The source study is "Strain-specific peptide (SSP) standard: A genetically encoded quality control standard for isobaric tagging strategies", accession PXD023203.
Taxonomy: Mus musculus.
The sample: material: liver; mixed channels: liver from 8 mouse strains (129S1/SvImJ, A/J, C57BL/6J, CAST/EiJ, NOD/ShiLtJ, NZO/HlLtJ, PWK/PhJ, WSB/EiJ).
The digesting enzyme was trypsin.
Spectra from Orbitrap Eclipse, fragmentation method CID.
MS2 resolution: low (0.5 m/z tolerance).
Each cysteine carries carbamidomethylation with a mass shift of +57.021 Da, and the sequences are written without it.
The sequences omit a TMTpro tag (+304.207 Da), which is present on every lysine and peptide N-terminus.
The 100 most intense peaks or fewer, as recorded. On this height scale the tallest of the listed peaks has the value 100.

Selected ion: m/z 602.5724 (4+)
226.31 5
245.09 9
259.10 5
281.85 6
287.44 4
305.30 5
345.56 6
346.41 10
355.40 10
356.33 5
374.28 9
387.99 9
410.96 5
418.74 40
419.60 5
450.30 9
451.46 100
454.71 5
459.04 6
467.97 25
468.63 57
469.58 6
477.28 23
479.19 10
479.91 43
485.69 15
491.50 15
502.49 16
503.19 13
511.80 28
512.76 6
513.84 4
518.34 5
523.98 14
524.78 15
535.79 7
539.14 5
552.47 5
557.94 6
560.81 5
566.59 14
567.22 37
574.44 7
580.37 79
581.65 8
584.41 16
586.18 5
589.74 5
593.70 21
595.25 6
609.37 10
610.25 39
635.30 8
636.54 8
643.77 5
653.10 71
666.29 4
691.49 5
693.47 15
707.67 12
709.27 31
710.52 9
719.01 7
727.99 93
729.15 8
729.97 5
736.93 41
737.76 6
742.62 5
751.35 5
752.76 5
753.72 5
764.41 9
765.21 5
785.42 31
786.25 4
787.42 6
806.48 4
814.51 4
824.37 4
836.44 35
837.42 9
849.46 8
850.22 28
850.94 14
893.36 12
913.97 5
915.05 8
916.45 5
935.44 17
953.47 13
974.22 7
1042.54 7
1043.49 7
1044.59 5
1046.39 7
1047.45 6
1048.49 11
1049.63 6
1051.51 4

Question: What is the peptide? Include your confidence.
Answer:
1) SEDAEVSKDEEEK (0.99)

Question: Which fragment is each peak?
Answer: 451.46: y1, 727.99: b8 2+, 580.37: y2, 468.63: b6 2+, 736.93: y7 2+, 418.74: b5 2+, 836.44: b5, 709.27: y3, 785.42: b9 2+, 511.80: b7 2+, 850.22: b10 2+, 477.28: y5 2+, 935.44: b6 or y5-H2O, 693.47: y6 2+, 524.78: y8 3+, 850.94: y9 2+, 953.47: y5, 355.40: y3 2+, 837.42: b5 13C

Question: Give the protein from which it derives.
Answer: High mobility group nucleosome-binding domain-containing protein 5 (Hmgn5, Q9JL35), residues 167 to 179.

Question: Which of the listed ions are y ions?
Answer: y1, y2, y3, y5, y6, y7, y8 and y9.